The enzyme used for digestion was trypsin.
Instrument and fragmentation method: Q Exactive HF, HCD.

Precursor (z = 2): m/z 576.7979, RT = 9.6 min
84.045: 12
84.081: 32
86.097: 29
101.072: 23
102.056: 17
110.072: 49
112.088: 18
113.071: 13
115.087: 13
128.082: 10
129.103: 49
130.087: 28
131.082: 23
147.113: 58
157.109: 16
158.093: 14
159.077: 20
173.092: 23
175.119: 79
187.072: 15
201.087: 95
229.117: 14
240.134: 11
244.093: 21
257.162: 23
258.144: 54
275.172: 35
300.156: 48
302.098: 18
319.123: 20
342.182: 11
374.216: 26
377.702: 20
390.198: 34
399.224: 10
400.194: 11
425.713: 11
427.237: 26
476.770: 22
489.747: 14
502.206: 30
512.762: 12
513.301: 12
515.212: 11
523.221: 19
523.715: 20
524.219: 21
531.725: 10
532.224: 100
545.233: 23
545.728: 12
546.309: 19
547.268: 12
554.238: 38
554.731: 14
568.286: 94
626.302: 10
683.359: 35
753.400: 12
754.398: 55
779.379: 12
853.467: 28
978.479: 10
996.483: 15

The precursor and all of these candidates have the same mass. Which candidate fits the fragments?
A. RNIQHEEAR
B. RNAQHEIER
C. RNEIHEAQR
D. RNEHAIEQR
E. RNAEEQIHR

Answer: C
Compare the matched b and y ions: 4 for A, 6 for B, 10 for C, 7 for D and 5 for E.

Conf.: 0.98
Peaks accounted for:
y(1)	175.119
y(3)	374.216
y(6)	753.400
y(8)	996.483
b(3)	400.194
b(6)	779.379
b(6)^2	390.198
b(7)^2	425.713
b(8)	978.479
b(8)^2	489.747
y(1)-H2O	157.109
y(1)-NH3	158.093
p-NH3^2	568.286
Imm-E-H2O	84.045
Imm-L/I	86.097
Imm-Q	101.072
Imm-E	102.056
Imm-H	110.072
Imm-R-NH3	112.088